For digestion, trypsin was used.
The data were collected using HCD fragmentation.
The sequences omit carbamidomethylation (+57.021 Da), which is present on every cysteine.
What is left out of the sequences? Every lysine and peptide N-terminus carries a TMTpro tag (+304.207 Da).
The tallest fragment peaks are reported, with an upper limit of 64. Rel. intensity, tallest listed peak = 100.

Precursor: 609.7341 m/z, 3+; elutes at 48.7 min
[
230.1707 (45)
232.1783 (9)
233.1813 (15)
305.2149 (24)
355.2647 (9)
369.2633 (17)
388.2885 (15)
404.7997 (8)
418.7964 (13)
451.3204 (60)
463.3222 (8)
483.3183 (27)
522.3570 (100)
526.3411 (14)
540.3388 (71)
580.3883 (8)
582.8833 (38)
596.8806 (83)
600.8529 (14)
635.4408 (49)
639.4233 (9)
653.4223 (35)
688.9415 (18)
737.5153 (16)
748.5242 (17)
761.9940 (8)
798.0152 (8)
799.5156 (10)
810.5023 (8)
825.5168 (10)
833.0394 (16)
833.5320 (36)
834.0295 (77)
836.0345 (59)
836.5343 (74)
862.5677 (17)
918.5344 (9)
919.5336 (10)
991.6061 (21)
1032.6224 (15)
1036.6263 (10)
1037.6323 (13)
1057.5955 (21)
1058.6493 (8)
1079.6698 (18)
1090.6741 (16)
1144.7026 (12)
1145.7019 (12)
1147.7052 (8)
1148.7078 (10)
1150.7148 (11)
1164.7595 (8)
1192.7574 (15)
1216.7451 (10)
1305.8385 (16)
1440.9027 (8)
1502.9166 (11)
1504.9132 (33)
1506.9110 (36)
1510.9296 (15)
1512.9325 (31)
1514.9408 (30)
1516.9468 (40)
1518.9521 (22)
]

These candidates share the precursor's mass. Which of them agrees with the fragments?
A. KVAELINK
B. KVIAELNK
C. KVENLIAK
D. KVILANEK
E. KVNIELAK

Option C, KVENLIAK.

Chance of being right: 99%
What each peak is: 451.3204 y1, 522.3570 y2, 635.4408 y3, 748.5242 y4, 862.5677 y5, 991.6061 y6, 1090.6741 y7, 737.5153 b1, 369.2633 b1++, 418.7964 b2++, 483.3183 b3++, 1079.6698 b4, 540.3388 b4++, 1192.7574 b5, 596.8806 b5++, 1305.8385 b6, 653.4223 b6++, 688.9415 b7++, 1164.7595 a5, 305.2149 whole tag